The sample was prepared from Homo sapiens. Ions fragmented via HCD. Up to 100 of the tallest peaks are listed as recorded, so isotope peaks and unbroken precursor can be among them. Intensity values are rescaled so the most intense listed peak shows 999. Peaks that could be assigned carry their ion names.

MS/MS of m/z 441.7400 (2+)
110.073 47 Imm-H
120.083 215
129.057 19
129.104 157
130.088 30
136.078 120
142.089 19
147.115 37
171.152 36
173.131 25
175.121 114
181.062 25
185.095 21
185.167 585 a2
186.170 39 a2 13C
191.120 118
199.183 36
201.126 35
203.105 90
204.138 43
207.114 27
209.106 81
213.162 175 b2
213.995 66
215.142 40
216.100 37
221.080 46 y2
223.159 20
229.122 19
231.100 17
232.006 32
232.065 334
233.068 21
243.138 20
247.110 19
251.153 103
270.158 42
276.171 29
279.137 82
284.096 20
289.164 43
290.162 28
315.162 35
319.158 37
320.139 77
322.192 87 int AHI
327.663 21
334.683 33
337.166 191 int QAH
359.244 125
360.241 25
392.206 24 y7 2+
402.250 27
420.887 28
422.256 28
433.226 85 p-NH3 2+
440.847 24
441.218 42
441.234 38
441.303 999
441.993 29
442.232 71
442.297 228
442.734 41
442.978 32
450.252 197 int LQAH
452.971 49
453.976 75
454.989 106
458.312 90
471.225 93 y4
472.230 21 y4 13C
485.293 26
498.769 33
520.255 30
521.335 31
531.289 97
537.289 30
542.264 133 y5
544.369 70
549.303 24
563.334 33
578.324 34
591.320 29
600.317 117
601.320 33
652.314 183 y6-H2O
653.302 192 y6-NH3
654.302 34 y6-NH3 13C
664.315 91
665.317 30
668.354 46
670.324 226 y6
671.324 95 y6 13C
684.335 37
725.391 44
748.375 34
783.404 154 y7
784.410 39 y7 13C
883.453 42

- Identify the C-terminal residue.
  Aspartate (D)

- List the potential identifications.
  VLQAHISD
ID confidence: 0.99

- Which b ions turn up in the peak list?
  b2.

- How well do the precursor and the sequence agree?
  Calculation gives m/z 441.7376, hence an error of +5.4 ppm.

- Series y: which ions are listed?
  y2, y4, y5, y6 and y7.